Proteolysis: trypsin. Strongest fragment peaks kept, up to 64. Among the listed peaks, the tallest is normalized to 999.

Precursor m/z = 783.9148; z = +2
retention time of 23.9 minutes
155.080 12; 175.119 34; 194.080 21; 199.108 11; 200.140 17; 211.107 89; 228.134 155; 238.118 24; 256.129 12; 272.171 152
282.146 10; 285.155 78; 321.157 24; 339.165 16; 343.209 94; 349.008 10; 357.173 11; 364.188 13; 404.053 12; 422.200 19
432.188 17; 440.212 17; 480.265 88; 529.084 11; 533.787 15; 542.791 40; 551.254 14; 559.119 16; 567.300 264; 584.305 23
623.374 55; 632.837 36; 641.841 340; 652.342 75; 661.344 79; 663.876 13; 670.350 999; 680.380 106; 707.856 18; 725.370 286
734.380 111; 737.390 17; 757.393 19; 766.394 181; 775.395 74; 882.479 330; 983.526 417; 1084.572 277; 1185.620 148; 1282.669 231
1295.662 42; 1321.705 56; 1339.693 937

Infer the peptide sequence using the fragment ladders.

For precursor m/z 783.9148 and charge 2+: neutral mass 1565.815 Da.

The y series is read from the C-terminus and starts from water plus a proton (19.018):
y1 175.119: +156.101 = R
y2 272.171: +97.052 = P
y3 343.209: +71.038 = A
y4 480.265: +137.056 = H
y5 567.300: +87.035 = S
y6 680.380: +113.080 = L/I
y8 882.479: +202.099 = perhaps T + T
y9 983.526: +101.047 = T
y10 1084.572: +101.046 = T
y11 1185.620: +101.048 = T
y12 1282.669: +97.049 = P
y13 1339.693: +57.024 = G
From: last y ion; to: whole peptide (MH+); difference: 227.13 = maybe A + R, or L/I + N, or Q + V; order not shown

b series | from N-terminus | start H+ (1.007):
b2 228.134: +227.127 = maybe A + R, or L/I + N, or Q + V; order not shown
b3 285.155: +57.021 = G
b(n) 584.305: +299.150 = maybe L/I + W; order not shown
b(n) 1295.662: +711.357 = a gap (residues unknown)
Taking water and the last b ion from MH+ leaves 253.15 = maybe P + R; order not shown

What the steps support is (227.127 Da)GPTTT(202.099 Da)LSHAPR; they leave the rest open. Mass does not tell L from I, so L stands for either.

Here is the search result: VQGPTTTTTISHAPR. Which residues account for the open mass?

227.127 = VQ (calculated 227.127)
202.099 = TT (calculated 202.095)
Its calculated mass is 1565.816 Da, and the precursor gives 1565.815.

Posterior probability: 99%
Identified fragments:
y13 2+	670.350
y13	1339.693
y9	983.526
y12 2+	641.841
y8	882.479
y14-H2O 2+	725.370
y10	1084.572
y5	567.300
y12	1282.669
b2	228.134
y2	272.171
y11	1185.620
y14 2+	734.380
y6	680.380
y3	343.209
b2-NH3	211.107
y4	480.265
y13-H2O 2+	661.344
b3	285.155
parent-NH3 2+	775.395
b13	1295.662
y10 2+	542.791
y12-H2O 2+	632.837
y1	175.119
int GPT-H2O	238.118
b6	584.305
a2	200.140
y10-H2O 2+	533.787
int GPT	256.129
int GP	155.080
int PT	199.108